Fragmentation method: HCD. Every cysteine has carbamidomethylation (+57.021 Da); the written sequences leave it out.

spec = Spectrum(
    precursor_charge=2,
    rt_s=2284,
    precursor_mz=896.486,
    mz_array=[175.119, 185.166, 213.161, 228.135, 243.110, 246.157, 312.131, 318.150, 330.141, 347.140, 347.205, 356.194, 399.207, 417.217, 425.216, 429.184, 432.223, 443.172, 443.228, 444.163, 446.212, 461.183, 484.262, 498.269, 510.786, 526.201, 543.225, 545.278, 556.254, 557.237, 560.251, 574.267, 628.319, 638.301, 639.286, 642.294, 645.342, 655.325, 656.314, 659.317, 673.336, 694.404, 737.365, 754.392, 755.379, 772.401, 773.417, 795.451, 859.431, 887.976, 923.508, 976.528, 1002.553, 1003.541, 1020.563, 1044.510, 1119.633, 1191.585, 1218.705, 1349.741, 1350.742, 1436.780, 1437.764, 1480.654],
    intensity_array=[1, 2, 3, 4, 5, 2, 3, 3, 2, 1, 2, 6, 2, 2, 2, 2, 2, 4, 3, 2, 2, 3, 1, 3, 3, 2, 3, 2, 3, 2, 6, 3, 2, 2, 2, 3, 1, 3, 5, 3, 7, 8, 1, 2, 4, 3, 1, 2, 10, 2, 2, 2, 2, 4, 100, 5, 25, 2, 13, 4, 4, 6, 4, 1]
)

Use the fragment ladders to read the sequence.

At charge 2+, a precursor m/z of 896.486 gives a neutral mass of 1790.957 Da.

From a start of water plus a proton (19.018), the y ions read from the C-terminal end:
y1 175.119: +156.101 = R
y2 246.157: +71.038 = A
y3 347.205: +101.048 = T
y4 484.262: +137.057 = H
y6 694.404: +210.142 = maybe L/I + P; order not shown
y7 795.451: +101.047 = T
y8 923.508: +128.057 = Q
y9 1020.563: +97.055 = P
y10 1119.633: +99.070 = V
y11 1218.705: +99.072 = V
y12 1349.741: +131.036 = M
y13 1436.780: +87.039 = S
Gap between the last y ion and the whole peptide (MH+): 355.18 = a gap of unknown composition

From a start of one proton (1.007), the b ions read from the N-terminal end:
b2 228.135: +227.128 = maybe A + R, or L/I + N, or Q + V; order not shown
b3 356.194: +128.059 = Q
b4 443.228: +87.034 = S
b5 574.267: +131.039 = M
b6 673.336: +99.069 = V
b7 772.401: +99.065 = V

Combined: {227.128}QSMVVPQT{210.142}HTAR. These steps give only the mass of each gap.

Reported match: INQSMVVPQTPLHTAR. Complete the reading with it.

The gap of 227.128 is IN, calculated 227.127.
The gap of 210.142 is PL, calculated 210.137.
Total: 1790.946 Da calculated, 1790.957 Da from the precursor.

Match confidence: firm
Peak labels: 175.119 y1+ | 228.135 b2+ | 243.110 internal NQ | 246.157 y2+ | 312.131 internal NQS-H2O | 318.150 internal SMV | 330.141 internal NQS | 347.140 internal QSM | 347.205 y3+ | 356.194 b3+ | 417.217 internal SMVV | 425.216 b4-H2O+ | 443.228 b4+ | 446.212 internal QSMV | 461.183 internal NQSM | 484.262 y4+ | 510.786 y9++ | 556.254 b5-H2O+ | 557.237 b5-NH3+ | 574.267 b5+ | 645.342 a6+ | 655.325 b6-H2O+ | 656.314 b6-NH3+ | 673.336 b6+ | 694.404 y6+ | 754.392 b7-H2O+ | 755.379 b7-NH3+ | 772.401 b7+ | 795.451 y7+ | 887.976 precursor-NH3++ | 923.508 y8+ | 1002.553 y9-H2O+ | 1003.541 y9-NH3+ | 1020.563 y9+ | 1119.633 y10+ | 1218.705 y11+ | 1349.741 y12+ | 1350.742 y12+ 13C | 1436.780 y13+